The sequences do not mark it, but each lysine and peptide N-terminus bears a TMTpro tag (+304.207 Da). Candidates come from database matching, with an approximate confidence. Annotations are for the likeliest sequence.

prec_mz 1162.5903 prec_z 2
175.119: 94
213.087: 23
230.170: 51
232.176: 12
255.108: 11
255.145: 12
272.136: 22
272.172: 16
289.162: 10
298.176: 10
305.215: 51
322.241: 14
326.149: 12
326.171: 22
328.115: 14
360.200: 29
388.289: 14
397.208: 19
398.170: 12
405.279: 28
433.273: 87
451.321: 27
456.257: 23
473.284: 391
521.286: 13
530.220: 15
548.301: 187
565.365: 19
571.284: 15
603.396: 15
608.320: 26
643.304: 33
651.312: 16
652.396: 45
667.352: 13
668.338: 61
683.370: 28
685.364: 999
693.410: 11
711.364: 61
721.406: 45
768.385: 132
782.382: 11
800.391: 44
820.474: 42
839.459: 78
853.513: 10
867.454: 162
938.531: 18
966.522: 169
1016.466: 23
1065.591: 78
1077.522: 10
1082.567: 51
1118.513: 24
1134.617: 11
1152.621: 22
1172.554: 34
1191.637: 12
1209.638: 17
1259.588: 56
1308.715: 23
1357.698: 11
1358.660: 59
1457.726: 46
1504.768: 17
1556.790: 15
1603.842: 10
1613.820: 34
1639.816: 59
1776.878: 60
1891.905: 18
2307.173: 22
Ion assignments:
y1: 175.119
y2: 289.162
y3: 360.200
y4: 473.284
y6: 685.364
y7: 800.391
y9: 1016.466
y11: 1172.554
y12: 1259.588
y13: 1358.660
y14: 1457.726
y15: 1556.790
y16: 1613.820
y17: 1776.878
y18: 1891.905
b1: 433.273
b2: 548.301
b3: 711.364
b4: 768.385
b5: 867.454
b6: 966.522
b7: 1065.591
b8: 1152.621
b9: 1209.638
b10: 1308.715
b13: 1639.816
y2-17: 272.136
y4-17: 456.257
y5-17: 571.284
y6-18: 667.352
y6-17: 668.338
y7-18: 782.382
b8-18: 1134.617
b9-18: 1191.637
a1: 405.279
a3: 683.370
a5: 839.459
a6: 938.531
internal DP: 213.087
internal PDL: 326.171
internal DPD: 328.115
internal PDLA: 397.208
cleaved tag: 305.215
Peptide candidates:
1) QDYGVVVSGVSEDPDLANR | 99%
Chemical formula: C93[13C]7H159N25[15N]2O36; Calculated monoisotopic mass: 2323.1617 Da; Intensity explained: 84%; Backbone bonds with an ion: 16 of 18; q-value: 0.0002; Taxon: Mus musculus; Precursor neutral mass: 2323.166 Da; Stretches of unproven order: S11-E12, P14-D15

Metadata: The material is from Mus musculus. Sample details: strain: C57BL/6J; genotype: wild type; mixed in run: ages 6, 15, 24 and 30 months. Digest: trypsin. Analysis was carried out on Orbitrap Fusion Lumos.